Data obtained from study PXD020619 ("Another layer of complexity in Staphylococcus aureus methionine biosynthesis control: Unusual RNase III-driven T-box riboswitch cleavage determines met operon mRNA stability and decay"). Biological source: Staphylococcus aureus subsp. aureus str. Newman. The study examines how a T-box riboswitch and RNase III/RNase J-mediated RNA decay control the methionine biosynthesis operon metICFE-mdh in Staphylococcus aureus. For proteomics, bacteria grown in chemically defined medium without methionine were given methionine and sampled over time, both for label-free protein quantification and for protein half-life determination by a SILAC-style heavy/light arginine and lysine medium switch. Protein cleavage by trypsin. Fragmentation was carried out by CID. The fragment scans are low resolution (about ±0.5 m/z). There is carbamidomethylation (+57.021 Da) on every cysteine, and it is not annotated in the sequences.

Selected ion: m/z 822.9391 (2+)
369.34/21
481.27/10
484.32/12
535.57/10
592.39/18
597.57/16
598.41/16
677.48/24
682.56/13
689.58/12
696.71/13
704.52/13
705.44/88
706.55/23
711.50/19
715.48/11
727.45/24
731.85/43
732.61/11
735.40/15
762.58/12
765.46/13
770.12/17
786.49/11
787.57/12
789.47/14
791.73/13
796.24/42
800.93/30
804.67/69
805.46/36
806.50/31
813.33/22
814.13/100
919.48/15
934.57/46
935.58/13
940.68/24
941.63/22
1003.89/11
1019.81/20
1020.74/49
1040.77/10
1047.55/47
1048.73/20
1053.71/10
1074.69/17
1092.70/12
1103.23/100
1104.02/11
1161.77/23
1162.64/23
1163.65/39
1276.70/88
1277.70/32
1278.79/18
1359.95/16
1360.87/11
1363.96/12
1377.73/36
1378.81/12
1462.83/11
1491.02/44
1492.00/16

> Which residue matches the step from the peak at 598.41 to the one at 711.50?
A gap of 113.09 fits leucine or isoleucine (L/I), residue mass 113.08.

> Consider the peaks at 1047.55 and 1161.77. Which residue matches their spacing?
For a gap of 114.22, the match is asparagine (N), with residue mass 114.04.

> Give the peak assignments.
- 369.34: y3
- 484.32: y4
- 598.41: y5
- 711.50: y6
- 940.68: y8
- 1053.71: y9
- 1363.96: y11
- 682.56: y11++
- 592.39: b4
- 705.44: b5
- 934.57: b7
- 1047.55: b8
- 1161.77: b9
- 1276.70: b10
- 1377.73: b11
- 689.58: b11++
- 789.47: b6-NH3
- 677.48: a5
- 1462.83: a12
- 814.13: parent-H2O++
- 706.55: b5 isotope
- 935.58: b7 isotope
- 1048.73: b8 isotope
- 1277.70: b10 isotope
- 1378.81: b11 isotope

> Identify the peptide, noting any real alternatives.
- R(+10)DYFITQLNDTLK(+8): 99%

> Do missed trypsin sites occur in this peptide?
None present.